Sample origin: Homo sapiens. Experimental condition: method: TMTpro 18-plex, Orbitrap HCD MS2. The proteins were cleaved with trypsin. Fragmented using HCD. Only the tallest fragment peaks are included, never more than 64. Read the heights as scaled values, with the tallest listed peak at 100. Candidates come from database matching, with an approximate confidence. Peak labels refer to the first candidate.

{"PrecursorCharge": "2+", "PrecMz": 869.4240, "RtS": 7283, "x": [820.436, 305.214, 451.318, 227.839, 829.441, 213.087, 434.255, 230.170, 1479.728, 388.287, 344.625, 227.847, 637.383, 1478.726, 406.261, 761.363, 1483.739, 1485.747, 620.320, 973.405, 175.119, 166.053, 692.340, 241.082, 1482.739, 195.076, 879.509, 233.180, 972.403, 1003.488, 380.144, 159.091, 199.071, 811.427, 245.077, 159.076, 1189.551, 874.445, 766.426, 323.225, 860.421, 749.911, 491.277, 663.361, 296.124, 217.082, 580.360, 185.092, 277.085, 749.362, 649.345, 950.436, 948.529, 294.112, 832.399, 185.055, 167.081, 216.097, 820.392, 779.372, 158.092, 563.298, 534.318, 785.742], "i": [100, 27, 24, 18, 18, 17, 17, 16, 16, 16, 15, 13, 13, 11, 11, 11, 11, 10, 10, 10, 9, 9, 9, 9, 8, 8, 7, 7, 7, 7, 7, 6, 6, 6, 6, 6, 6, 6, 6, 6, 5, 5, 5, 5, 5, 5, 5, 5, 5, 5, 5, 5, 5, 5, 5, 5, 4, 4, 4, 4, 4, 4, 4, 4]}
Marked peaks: y1 +K(tmtpro) = 451.318, y2 +E = 580.360, y3 +G = 637.383, y4 +E = 766.426, y5 +I = 879.509, b1 +(tmtpro)-E = 434.255, b2 +E = 563.298, b3 +E = 692.340, y6-98 = 948.529, b4-98 = 761.363, b5-98 = 874.445, b6-98 = 1003.488, b8-98 = 1189.551, a1 = 406.261, precursor-98^2 = 820.436, precursor-18^2 = 860.421, tag ion = 305.214
Ranking: {"(tmtpro)-EEES(ph)IEGEK(tmtpro)": 0.99}
Formula: C58[13C]14H119N12[15N]4O30P; Mass error: -1.9 ppm; Explained intensity: 41%; From protein: Chromodomain-helicase-DNA-binding protein 4 (CHD4, Q14839); Position in protein: 1573-1581; Taxon: Homo sapiens; Measured neutral mass: 1736.833 Da; Stretches of unproven order: none